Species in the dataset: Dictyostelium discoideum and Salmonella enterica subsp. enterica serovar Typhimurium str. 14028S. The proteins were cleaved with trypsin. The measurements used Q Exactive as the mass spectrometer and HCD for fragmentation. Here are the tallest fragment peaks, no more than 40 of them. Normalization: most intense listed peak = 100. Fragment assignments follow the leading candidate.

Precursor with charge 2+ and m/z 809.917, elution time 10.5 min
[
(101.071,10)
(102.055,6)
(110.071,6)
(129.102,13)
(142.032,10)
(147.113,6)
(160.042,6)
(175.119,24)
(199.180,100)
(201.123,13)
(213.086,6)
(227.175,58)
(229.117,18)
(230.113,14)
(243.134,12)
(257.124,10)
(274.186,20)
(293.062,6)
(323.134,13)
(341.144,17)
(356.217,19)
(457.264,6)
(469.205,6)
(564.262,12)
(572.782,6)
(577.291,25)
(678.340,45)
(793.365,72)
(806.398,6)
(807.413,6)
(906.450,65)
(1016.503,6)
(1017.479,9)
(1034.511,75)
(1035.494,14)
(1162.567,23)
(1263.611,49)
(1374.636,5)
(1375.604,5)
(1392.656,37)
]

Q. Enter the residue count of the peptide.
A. Residue count: 14.

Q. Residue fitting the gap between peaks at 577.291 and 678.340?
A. A residue mass of 101.048, that of threonine (T), matches the observed gap of 101.049.

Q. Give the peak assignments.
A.
ion	m/z
y1	175.119
y2	274.186
y5	577.291
y6	678.340
y7	793.365
y8	906.450
y9	1034.511
y10	1162.567
y11	1263.611
y12	1392.656
b2	227.175
b3	356.217
b4	457.264
y9-H2O	1016.503
y9-NH3	1017.479
y10-H2O++	572.782
y12-H2O	1374.636
a2	199.180
internal LD-CO	201.123
internal LD	229.117
internal TQ	230.113
internal IE	243.134
internal QQ	257.124
imm. Q	101.071
imm. E	102.055

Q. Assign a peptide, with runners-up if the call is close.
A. IIETQQLDTSSEVR (confident)

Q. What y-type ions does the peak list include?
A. y1, y2, y5, y6, y7, y8, y9, y10, y11 and y12.

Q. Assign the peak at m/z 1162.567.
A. Ion y10 is the peak at m/z 1162.567: the last 10 residues (QQLDTSSEVR), charge 1+.

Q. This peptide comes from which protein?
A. Myosin heavy chain kinase A (mhkA, P42527, Dictyostelium discoideum), residues 308 to 321.

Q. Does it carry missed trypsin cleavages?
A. Zero missed sites.